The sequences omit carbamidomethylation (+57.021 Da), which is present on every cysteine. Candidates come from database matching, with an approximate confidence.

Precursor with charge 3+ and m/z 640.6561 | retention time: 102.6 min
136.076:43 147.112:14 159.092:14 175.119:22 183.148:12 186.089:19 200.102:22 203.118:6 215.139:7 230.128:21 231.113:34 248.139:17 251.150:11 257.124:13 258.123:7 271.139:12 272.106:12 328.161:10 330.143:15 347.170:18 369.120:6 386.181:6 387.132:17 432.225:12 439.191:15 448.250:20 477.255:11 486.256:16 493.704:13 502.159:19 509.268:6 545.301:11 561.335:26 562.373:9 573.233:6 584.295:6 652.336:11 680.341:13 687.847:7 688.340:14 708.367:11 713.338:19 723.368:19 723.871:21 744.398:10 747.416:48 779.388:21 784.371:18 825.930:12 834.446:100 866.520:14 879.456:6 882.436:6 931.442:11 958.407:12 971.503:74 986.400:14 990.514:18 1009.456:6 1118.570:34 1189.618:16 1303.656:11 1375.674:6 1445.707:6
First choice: QFAQAANAFHSWLTATR
Estimated confidence: very strong
PTMs: none
Molecular formula: C87H126N26O24
Calculated monoisotopic mass: 1918.9438 Da
Precursor mass error: +1.4 ppm
Organism: Mytilus edulis
Measured neutral mass: 1918.946 Da
Explained peaks: imm(W) at 159.092, y1 at 175.119, int. AN at 186.089, int. AQ at 200.102, int. LT at 215.139, a2 at 248.139, int. AAN at 257.124, b2-H2O at 258.123, int. AQA at 271.139, int. AANA at 328.161, b3-NH3 at 330.143, b3 at 347.170, y4 at 448.250, y8-H2O^2 at 477.255, y8^2 at 486.256, y5 at 561.335, y11^2 at 652.336, y12^2 at 687.847, b7-H2O at 713.338, y13^2 at 723.368, y13^2 13C at 723.871, y6 at 747.416, b8-H2O at 784.371, y7 at 834.446, b9-H2O at 931.442, y8 at 971.503, y9 at 1118.570, y10 at 1189.618, y11 at 1303.656, y13 at 1445.707

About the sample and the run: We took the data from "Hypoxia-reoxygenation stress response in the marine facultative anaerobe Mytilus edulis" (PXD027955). Source organism: Mytilus edulis. Sample conditions: material: digestive gland mitochondria; extract: phosphoprotein enrichment; treatment: hypoxia-reoxygenation (10 min anoxia, 15 min reoxygenation). Enzyme: trypsin. For these measurements the instrument was Q Exactive.